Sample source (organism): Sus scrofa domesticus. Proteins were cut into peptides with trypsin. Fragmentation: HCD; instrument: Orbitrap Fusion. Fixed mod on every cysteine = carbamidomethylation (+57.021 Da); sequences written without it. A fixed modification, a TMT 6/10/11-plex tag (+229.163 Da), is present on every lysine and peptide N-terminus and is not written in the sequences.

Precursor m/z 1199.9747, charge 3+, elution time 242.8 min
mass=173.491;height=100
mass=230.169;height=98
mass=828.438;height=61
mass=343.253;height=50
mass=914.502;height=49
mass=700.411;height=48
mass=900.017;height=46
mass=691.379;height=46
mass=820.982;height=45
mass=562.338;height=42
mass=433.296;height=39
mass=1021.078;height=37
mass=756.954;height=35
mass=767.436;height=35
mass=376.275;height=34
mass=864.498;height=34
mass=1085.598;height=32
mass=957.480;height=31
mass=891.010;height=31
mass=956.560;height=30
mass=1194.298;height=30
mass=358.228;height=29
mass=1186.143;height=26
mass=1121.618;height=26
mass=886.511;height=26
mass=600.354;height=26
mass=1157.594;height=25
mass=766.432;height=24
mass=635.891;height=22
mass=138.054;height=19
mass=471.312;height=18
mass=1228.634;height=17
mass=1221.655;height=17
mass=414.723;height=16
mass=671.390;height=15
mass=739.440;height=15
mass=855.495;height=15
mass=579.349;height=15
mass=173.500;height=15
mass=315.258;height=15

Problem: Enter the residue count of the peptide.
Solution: Residues: 26.

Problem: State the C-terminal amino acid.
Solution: Lysine, K.

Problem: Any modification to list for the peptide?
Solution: No, none to report.

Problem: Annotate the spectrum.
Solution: 230.17 -> intact tag | 358.23 -> b1 | 376.28 -> y1 | 414.72 -> y5²⁺ | 433.30 -> y2 | 471.31 -> b2 | 562.34 -> y3 | 579.35 -> b6²⁺ | 600.35 -> b3 | 635.89 -> b7²⁺ | 671.39 -> b4 | 691.38 -> y4 | 700.41 -> b8²⁺ | 756.95 -> b9²⁺ | 820.98 -> b10²⁺ | 828.44 -> y5 | 855.50 -> b11-H2O²⁺ | 864.50 -> b11²⁺ | 891.01 -> b12-H2O²⁺ | 900.02 -> b12²⁺ | 956.56 -> b13²⁺ | 957.48 -> y6 | 1021.08 -> b14²⁺ | 1085.60 -> b15²⁺ | 1157.59 -> y8 | 1194.30 -> precursor-NH3³⁺ | 1228.63 -> y9

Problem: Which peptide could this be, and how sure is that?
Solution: {"QLEAEKLELQSALEEAEASLEHEEGK": "secure"}

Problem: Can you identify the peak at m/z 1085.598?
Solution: Ion b15²⁺ is the peak at m/z 1085.598: the first 15 residues (QLEAEKLELQSALEE), charge 2+.

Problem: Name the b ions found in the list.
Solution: b1, b2, b3, b4, b6, b7, b8, b9, b10, b11, b12, b13, b14 and b15.

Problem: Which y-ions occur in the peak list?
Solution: y1, y2, y3, y4, y5, y6, y8 and y9.

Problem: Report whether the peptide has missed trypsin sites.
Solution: The peptide has 1, after K6.